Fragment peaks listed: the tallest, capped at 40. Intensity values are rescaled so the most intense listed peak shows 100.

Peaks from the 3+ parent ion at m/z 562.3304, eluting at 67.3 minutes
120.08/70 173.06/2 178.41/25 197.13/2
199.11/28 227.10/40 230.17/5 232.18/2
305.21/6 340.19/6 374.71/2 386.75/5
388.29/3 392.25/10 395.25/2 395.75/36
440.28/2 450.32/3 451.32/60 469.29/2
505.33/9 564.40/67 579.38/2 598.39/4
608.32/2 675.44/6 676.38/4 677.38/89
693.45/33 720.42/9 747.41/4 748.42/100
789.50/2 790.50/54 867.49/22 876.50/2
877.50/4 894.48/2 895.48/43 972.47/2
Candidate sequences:
* (tmtpro)-SLGDAFPELK(tmtpro) (0.99)
Modifications: a TMTpro tag on the N-terminus and a TMTpro tag on K10
Theoretical neutral mass: 1683.9693 Da
Precursor mass error: +0.1 ppm
Matched intensity: 90%
Cleavages seen: 8 of 9
Taxon: Homo sapiens
Measured neutral mass: 1683.969 Da
Termini: one end was not made by the enzyme
Order not fixed by the main ion series: G3-D4
Fragment annotation:
120.08/70 [imm(F)] 173.06/2 [int GD] 178.41/25 [unknown] 197.13/2 [unknown]
199.11/28 [int PE-CO] 227.10/40 [int PE] 230.17/5 [unknown] 232.18/2 [unknown]
305.21/6 [tag ion] 340.19/6 [int PEL] 374.71/2 [unknown] 386.75/5 [y4-H2O^2+]
388.29/3 [unknown] 392.25/10 [b1] 395.25/2 [unknown] 395.75/36 [y4^2+]
440.28/2 [unknown] 450.32/3 [unknown] 451.32/60 [y1] 469.29/2 [y5^2+]
505.33/9 [b2] 564.40/67 [y2] 579.38/2 [unknown] 598.39/4 [unknown]
608.32/2 [unknown] 675.44/6 [y3-H2O] 676.38/4 [unknown] 677.38/89 [b4]
693.45/33 [y3] 720.42/9 [a5] 747.41/4 [unknown] 748.42/100 [b5]
789.50/2 [unknown] 790.50/54 [y4] 867.49/22 [a6] 876.50/2 [unknown]
877.50/4 [unknown] 894.48/2 [unknown] 895.48/43 [b6] 972.47/2 [unknown]

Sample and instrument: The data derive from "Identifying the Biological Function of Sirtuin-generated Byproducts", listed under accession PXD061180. The sample analysed here came from Homo sapiens. Proteins were cut into peptides with trypsin. Measured on Orbitrap Fusion Lumos (HCD).